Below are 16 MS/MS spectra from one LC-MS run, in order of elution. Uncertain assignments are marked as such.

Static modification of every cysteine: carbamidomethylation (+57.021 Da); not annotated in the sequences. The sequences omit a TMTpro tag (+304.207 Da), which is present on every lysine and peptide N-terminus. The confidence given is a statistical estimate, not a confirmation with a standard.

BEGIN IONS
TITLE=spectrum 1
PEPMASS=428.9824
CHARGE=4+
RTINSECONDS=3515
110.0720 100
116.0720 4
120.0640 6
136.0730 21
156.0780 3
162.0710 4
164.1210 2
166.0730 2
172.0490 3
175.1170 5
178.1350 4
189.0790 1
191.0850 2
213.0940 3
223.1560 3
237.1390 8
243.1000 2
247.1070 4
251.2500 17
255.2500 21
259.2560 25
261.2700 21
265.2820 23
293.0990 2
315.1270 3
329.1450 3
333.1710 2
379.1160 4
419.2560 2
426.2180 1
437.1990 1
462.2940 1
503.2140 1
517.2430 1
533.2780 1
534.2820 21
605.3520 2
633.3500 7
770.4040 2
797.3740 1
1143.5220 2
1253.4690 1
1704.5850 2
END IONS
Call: NDVHLLQYNHR
Confidence: tentative
Other possibilities: none in contention
Marked peaks: Imm-H (110.0720); Imm-Y (136.0730); y1 (175.1170); b1 (419.2560); y3 (426.2180); b2 (534.2820); a3 (605.3520); b3 (633.3500); b4 (770.4040)

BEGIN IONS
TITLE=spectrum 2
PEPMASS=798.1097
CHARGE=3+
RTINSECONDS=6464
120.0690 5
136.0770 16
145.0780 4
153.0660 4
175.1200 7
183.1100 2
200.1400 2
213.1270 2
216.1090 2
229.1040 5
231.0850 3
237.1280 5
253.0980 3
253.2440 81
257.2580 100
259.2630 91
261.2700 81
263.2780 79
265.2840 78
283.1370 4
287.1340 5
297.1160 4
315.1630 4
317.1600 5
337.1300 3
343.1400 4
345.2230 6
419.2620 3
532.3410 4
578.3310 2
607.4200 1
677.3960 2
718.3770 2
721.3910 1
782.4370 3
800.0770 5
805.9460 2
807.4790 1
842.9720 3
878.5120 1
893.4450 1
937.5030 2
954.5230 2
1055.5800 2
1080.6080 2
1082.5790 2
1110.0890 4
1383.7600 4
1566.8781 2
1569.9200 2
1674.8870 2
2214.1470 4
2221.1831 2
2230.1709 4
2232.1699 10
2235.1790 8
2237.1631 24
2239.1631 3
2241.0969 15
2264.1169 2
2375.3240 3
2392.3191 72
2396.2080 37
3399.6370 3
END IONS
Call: NLYSLNAGSLTMSEKR
Confidence: good
Other possibilities: none in contention
Matched intensity: 14%
Marked peaks: Imm-Y (136.0770); y1 (175.1200); b1 (419.2620); b2 (532.3410); y2 (607.4200); b3-H2O (677.3960); b4 (782.4370); y12²⁺ (805.9460); y5-NH3 (937.5030); y5 (954.5230); y6 (1055.5800); b7 (1080.6080); y10 (1383.7600); parent (2392.3191)

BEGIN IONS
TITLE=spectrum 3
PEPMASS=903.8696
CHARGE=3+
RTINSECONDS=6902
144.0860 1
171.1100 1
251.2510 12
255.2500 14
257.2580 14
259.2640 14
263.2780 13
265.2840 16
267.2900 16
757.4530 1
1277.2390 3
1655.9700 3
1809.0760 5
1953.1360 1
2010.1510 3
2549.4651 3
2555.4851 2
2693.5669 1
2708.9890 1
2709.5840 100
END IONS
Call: PQGLGPTVPELGAQGIRPVSK
Confidence: tentative
Other possibilities: none in contention
Marked peaks: b5 (757.4530); y13 (1655.9700); y16 (1953.1360); y17 (2010.1510); parent (2709.5840)

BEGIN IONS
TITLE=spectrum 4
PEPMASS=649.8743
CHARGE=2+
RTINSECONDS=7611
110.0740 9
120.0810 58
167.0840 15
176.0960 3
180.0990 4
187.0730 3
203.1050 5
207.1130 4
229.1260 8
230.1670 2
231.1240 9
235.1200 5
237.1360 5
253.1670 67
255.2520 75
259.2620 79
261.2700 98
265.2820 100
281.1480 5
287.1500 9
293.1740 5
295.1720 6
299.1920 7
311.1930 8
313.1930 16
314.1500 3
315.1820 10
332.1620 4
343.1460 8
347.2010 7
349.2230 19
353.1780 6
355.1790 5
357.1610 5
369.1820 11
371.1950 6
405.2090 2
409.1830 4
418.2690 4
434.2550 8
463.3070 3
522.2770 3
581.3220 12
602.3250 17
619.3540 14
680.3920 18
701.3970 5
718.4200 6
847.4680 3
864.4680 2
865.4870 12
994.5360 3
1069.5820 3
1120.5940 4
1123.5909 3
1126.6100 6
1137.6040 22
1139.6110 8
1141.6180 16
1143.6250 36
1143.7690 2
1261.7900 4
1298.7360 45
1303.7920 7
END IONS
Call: EFVPSFLR
Confidence: tentative
Other possibilities: none in contention
Marked peaks: Imm-F (120.0810); b1 (434.2550); b2 (581.3220); y5-NH3 (602.3250); y5 (619.3540); b3 (680.3920); y6-NH3 (701.3970); y6 (718.4200); b5 (864.4680); y7 (865.4870); parent (1298.7360)

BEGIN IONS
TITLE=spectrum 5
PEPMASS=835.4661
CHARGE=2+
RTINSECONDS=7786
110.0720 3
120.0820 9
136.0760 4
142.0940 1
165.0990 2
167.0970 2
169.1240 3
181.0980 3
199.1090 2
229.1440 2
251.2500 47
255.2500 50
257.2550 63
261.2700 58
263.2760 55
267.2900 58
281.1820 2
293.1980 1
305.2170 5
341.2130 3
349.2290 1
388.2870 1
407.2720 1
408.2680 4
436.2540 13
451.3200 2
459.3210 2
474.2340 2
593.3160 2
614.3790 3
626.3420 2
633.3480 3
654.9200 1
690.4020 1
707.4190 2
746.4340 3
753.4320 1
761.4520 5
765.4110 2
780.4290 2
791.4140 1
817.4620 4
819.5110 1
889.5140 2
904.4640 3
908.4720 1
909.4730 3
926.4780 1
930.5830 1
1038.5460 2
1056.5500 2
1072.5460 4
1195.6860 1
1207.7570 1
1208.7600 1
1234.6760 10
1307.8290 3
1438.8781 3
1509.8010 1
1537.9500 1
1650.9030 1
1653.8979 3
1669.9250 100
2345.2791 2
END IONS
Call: MPTFQFYK
Confidence: fair
Other possibilities: none in contention
Marked peaks: Imm-F (120.0820); Imm-Y (136.0760); b1 (436.2540); y1 (451.3200); y2 (614.3790); y3 (761.4520); y4 (889.5140); b5 (909.4730); b6-H2O (1038.5460); b6 (1056.5500); y7 (1234.6760); parent (1669.9250)

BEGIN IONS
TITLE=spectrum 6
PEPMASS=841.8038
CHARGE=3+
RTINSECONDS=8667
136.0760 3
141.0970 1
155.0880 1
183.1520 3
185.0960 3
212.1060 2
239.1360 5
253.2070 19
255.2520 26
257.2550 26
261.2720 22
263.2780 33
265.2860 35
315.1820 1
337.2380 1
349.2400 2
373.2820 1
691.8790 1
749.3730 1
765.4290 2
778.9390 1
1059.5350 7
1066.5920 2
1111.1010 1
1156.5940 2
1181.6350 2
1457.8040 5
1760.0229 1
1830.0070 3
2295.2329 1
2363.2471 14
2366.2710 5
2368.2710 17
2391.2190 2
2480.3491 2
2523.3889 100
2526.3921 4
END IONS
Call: FELSKEDVTTLLSYNR
Confidence: good
Other possibilities: none in contention
Matched intensity: 33%
Marked peaks: Imm-Y (136.0760); y6 (765.4290); b8²⁺ (778.9390); y9 (1066.5920); y10 (1181.6350); b7 (1457.8040); y13 (1830.0070); parent (2523.3889)

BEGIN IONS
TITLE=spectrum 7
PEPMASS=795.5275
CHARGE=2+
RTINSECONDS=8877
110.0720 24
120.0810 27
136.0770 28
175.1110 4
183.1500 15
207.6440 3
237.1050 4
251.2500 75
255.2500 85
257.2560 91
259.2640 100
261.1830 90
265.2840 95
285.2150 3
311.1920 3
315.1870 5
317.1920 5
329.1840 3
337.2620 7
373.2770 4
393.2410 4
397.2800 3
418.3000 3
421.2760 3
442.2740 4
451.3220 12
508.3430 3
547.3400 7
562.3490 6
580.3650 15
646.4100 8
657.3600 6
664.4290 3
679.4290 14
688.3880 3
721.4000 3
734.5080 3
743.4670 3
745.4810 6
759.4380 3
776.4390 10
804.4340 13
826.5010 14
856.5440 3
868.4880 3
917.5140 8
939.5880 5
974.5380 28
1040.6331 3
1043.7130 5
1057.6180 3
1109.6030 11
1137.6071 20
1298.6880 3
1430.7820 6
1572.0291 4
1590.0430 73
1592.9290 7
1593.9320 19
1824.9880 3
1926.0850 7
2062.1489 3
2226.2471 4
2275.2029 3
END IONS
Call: LEPVLLLGK
Confidence: fair
Other possibilities: none in contention
Marked peaks: b1 (418.3000); y1 (451.3220); y2 (508.3430); b2 (547.3400); y4 (734.5080); b4 (743.4670); b5 (856.5440); y7 (1043.7130); parent (1590.0430)

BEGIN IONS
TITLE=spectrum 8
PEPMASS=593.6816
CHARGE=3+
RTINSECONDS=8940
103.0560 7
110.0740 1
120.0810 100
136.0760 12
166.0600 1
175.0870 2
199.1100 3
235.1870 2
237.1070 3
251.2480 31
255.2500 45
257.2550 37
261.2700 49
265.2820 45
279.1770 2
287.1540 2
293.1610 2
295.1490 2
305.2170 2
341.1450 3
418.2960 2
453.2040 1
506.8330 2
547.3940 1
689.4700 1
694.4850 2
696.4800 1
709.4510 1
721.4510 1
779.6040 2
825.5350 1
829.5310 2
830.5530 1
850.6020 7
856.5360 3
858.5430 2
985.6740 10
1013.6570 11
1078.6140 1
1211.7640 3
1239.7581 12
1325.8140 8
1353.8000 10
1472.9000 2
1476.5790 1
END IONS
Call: IKYPENFFL
Confidence: tentative
Other possibilities: none in contention
Marked peaks: Imm-F (120.0810); Imm-Y (136.0760); internal PEN (341.1450); b1 (418.2960); b2 (850.6020); a3 (985.6740); b3 (1013.6570); a5 (1211.7640); b5 (1239.7581); a6 (1325.8140); b6 (1353.8000)

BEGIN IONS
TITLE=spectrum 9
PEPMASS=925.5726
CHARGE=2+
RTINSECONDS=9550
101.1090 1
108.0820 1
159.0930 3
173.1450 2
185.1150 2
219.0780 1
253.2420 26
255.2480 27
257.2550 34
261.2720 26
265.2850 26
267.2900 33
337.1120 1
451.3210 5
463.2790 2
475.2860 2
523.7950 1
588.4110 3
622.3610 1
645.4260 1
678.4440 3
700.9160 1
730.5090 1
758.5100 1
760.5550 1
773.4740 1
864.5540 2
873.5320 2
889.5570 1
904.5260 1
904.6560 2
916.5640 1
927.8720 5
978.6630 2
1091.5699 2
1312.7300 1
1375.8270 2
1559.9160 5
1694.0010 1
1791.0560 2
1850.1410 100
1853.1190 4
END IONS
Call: AVLGLDLWQVK
Confidence: good
Other possibilities: none in contention
Matched intensity: 36%
Marked peaks: Imm-W (159.0930); y1 (451.3210); b3 (588.4110); b4 (645.4260); y3 (678.4440); b5 (758.5100); b6 (873.5320); parent-H2O²⁺ (916.5640); y9 (1375.8270); parent (1850.1410)

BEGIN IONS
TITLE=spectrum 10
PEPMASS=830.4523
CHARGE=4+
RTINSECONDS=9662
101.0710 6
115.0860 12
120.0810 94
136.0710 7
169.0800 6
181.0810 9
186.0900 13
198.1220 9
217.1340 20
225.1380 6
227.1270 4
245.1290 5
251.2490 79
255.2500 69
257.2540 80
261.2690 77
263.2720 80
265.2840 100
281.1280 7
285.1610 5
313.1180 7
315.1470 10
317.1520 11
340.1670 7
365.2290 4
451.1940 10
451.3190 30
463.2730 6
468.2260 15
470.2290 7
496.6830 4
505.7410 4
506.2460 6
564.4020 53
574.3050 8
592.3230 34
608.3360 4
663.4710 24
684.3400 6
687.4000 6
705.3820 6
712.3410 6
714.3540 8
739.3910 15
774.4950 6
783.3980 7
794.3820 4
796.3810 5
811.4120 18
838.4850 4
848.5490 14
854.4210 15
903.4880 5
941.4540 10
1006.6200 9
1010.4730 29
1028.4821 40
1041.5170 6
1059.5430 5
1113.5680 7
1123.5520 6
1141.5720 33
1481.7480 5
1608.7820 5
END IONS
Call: GTEFDSSLPQNQPFVFTLGTGQVIK
Confidence: firm
Other possibilities: none in contention
Matched intensity: 36%
Marked peaks: Imm-Q (101.0710); Imm-F (120.0810); y1 (451.3190); y2 (564.4020); b3 (592.3230); y3 (663.4710); internal PQNQPF (712.3410); b4 (739.3910); y4-NH3 (774.4950); y5 (848.5490); b5 (854.4210); b6 (941.4540); y7 (1006.6200); b7-H2O (1010.4730); b7 (1028.4821); a8 (1113.5680); b8-H2O (1123.5520); b8 (1141.5720); b12 (1608.7820)

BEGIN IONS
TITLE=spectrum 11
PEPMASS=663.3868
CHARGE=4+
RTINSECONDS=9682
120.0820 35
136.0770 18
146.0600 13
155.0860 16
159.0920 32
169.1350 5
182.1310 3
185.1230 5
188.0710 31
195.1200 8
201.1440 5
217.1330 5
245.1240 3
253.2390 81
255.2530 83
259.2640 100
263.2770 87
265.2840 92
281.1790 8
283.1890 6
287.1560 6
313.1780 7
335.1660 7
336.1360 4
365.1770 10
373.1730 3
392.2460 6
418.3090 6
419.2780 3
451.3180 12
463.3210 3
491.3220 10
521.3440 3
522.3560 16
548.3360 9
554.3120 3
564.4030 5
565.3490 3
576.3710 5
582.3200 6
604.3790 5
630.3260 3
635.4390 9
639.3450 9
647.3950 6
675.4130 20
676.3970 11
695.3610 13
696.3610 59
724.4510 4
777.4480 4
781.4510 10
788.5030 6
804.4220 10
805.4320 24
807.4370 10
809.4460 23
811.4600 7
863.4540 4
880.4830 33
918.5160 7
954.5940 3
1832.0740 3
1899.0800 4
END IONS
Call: SVGQELQVTGPFNLQLIAK
Confidence: good
Other possibilities: none in contention
Matched intensity: 14%
Marked peaks: Imm-F (120.0820); b1 (392.2460); y1 (451.3180); a2 (463.3210); b2 (491.3220); y2 (522.3560); b3 (548.3360); y3 (635.4390); b4 (676.3970); b5 (805.4320); b6 (918.5160)

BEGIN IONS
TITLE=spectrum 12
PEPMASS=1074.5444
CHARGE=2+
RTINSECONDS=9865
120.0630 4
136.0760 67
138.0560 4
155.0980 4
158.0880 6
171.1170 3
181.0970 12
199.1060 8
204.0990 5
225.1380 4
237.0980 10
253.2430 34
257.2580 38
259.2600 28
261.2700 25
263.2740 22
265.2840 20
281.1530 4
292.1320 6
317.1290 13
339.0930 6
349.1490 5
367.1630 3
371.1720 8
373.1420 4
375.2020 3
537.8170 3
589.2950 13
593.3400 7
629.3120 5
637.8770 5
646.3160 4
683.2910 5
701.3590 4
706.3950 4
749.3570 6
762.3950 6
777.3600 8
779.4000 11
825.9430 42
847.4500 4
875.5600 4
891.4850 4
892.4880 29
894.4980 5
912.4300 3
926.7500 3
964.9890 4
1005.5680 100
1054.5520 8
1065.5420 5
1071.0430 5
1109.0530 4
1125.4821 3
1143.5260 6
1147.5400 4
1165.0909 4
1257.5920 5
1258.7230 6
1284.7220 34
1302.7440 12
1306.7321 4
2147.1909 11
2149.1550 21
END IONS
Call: SNSWILPTVYQGMYNA
Confidence: good
Other possibilities: none in contention
Matched intensity: 38%
Marked peaks: Imm-Y (136.0760); y2 (204.0990); internal QGM (317.1290); y3 (367.1630); y6 (683.2910); b4 (779.4000); b5 (892.4880); b6 (1005.5680); parent-H2O²⁺ (1065.5420); y10 (1143.5260); b9-H2O (1284.7220); b9 (1302.7440)

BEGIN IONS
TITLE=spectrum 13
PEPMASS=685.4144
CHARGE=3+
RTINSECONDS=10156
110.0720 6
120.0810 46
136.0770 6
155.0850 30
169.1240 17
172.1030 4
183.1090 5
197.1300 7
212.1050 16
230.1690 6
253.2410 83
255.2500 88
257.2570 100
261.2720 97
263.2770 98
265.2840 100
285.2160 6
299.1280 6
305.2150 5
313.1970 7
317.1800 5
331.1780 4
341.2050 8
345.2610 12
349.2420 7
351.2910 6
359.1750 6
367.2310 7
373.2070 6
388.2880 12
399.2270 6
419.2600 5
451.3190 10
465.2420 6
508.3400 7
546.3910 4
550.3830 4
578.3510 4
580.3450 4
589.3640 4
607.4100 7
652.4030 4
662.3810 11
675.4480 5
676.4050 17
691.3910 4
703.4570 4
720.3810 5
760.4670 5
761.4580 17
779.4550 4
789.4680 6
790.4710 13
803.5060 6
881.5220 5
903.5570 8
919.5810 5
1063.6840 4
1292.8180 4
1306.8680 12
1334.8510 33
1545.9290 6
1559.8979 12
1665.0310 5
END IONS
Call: NLGSLLKPGGFLVM
Confidence: tentative
Other possibilities: none in contention
Marked peaks: Imm-F (120.0810); tag ion (305.2150); b1 (419.2600); b3 (589.3640); b4 (676.4050); y7 (720.3810); b5 (789.4680); b12²⁺ (903.5570); a7 (1306.8680); b7 (1334.8510)

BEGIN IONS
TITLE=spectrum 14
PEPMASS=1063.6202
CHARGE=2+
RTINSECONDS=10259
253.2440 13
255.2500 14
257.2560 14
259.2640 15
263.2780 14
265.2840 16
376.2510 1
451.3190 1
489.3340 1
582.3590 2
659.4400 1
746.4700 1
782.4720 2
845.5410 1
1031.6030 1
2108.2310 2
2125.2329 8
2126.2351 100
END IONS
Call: AIGLSVADLAESIMK
Confidence: good
Other possibilities: none in contention
Matched intensity: 54%
Marked peaks: b1 (376.2510); y1 (451.3190); b2 (489.3340); y2 (582.3590); b4 (659.4400); b5 (746.4700); y4 (782.4720); b6 (845.5410); b8 (1031.6030); parent (2126.2351)

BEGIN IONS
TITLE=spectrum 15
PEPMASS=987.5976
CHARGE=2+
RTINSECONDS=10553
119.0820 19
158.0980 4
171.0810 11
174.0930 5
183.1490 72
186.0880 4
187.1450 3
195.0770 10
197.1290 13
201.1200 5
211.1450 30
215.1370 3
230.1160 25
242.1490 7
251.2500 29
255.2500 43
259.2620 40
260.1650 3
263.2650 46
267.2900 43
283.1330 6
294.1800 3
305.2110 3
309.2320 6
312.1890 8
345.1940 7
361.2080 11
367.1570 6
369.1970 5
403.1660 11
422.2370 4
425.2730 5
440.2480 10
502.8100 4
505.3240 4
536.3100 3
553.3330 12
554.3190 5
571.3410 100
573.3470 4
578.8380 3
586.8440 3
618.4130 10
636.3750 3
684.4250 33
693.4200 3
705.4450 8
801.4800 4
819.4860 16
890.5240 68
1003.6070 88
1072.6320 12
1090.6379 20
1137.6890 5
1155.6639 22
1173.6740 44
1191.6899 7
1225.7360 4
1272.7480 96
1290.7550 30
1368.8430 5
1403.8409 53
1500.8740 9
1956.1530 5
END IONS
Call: LSLSNAISTVLPLTQL
Confidence: firm
Other possibilities: none in contention
Matched intensity: 66%
Marked peaks: internal LP-CO (183.1490); internal NA (186.0880); internal LT-CO (187.1450); internal LT-H2O (197.1290); internal LP (211.1450); internal LT (215.1370); y2-H2O (242.1490); internal PLT-H2O (294.1800); tag ion (305.2110); internal PLT (312.1890); y3 (361.2080); internal LPLT (425.2730); internal PLTQ (440.2480); b2 (505.3240); y5-H2O (553.3330); y5-NH3 (554.3190); y5 (571.3410); b3 (618.4130); y6 (684.4250); b4 (705.4450); b5-H2O (801.4800); b5 (819.4860); b6 (890.5240); b7 (1003.6070); b8-H2O (1072.6320); b8 (1090.6379); y11-H2O (1137.6890); b9-H2O (1173.6740); b9 (1191.6899); b10-H2O (1272.7480); b10 (1290.7550); b11 (1403.8409)

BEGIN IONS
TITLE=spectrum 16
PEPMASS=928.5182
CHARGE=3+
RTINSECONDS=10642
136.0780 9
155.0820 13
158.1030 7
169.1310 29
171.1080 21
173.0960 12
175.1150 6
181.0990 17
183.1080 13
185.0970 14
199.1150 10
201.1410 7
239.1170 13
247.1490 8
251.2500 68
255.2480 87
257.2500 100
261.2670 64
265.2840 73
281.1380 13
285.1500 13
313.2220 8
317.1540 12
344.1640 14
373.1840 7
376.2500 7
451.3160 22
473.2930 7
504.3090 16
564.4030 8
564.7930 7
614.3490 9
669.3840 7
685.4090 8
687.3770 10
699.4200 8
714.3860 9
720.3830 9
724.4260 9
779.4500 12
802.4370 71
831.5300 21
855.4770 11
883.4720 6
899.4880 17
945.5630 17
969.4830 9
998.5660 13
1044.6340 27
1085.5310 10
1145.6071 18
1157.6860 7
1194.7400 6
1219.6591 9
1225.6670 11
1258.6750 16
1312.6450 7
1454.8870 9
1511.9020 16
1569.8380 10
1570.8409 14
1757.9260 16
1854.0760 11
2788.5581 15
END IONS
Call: AQPSNPVM(+15.99)LPTMIGLLAEAGVQLL
Confidence: good
Other possibilities: none in contention
Matched intensity: 14%
Marked peaks: b1 (376.2500); b2 (504.3090); b5 (802.4370); b6 (899.4880); b7 (998.5660); b9 (1258.6750); b14 (1757.9260)

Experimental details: Derived from Cricetulus griseus. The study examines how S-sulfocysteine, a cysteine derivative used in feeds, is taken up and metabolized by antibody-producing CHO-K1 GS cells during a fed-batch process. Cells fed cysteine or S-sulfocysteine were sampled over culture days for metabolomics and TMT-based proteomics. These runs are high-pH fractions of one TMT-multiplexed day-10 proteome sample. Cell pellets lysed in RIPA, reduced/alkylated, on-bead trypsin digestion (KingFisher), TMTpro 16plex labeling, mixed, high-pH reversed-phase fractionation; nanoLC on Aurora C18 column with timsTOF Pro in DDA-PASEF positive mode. Conditions of this sample: run type: fraction series; strain: CHO-K1 GS; material: cells; extract: tryptic peptides, high pH reversed-phase fraction; fraction: fraction 4. Proteolysis: trypsin. Run on timsTOF Pro.